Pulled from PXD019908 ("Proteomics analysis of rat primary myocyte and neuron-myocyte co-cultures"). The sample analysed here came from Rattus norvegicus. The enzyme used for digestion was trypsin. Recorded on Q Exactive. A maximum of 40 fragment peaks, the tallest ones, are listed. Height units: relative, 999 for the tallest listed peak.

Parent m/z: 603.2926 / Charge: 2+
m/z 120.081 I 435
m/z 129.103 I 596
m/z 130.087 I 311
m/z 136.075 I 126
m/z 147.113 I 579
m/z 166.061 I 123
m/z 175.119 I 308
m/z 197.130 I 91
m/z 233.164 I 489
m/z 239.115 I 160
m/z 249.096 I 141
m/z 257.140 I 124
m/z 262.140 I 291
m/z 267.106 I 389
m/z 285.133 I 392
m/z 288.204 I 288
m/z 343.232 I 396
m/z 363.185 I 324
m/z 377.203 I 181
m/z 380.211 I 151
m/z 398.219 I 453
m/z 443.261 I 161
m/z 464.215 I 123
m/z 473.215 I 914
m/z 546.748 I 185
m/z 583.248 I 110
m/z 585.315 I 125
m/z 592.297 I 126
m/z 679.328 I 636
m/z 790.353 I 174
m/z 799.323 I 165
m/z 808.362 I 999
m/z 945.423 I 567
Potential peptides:
  IFHESTQTDK (very strong)
Formula: C52H80N14O19
Intensity explained: 80%
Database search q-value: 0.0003
Source protein: Monofunctional C1-tetrahydrofolate synthase, mitochondrial (Mthfd1l, B2GUZ3)
Taxon: Rattus norvegicus
Assigned peaks:
- 120.08: Imm-F
- 129.10: y1-18
- 130.09: y1-17
- 147.11: y1
- 233.16: a2
- 239.12: int. HE-28
- 249.10: int. HE-18
- 257.14: int. FH-28
- 262.14: y2
- 267.11: int. HE
- 285.13: int. FH
- 363.19: y3
- 380.21: b3-18
- 398.22: b3
- 464.22: b8-17(2+)
- 473.22: y8(2+)
- 546.75: y9(2+)
- 592.30: y5
- 679.33: y6
- 790.35: y7-18
- 808.36: y7
- 945.42: y8